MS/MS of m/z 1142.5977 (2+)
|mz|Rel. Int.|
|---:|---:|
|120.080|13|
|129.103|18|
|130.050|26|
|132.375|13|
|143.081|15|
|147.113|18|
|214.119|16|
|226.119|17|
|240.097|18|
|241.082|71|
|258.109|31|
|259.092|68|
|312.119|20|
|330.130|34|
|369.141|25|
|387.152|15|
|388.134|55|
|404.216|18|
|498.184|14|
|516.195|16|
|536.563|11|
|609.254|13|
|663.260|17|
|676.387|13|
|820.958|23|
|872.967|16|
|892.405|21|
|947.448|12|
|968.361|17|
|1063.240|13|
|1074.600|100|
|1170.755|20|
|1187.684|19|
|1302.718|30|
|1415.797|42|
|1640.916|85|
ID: EEALSNPGALDLPSLTSLLSEK (probable, 90%)
Bond coverage: 9 of 21
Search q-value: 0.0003
Protein: CST complex subunit STN1 (STN1, Q9H668)
Organism: Homo sapiens
Neutral mass: 2283.181 Da
Labelled peaks: [(129.10, "y1-H2O"), (147.11, "y1"), (226.12, "PGA internal"), (241.08, "b2-H2O"), (259.09, "b2"), (312.12, "b3-H2O"), (330.13, "b3"), (676.39, "y6"), (820.96, "y16^2+"), (1074.60, "y10"), (1187.68, "y11"), (1302.72, "y12"), (1415.80, "y13"), (1640.92, "y16")]

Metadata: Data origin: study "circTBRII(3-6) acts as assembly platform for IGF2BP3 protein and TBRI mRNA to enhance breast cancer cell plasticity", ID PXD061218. Sample source (organism): Homo sapiens. Experimental condition: strain: MDA-MB-231; material: cell lysate; extract: RNA pull-down with biotinylated antisense probe, on-bead tryptic digest. Enzyme: trypsin. Note that the data were acquired on Orbitrap Exploris 480 with HCD fragmentation.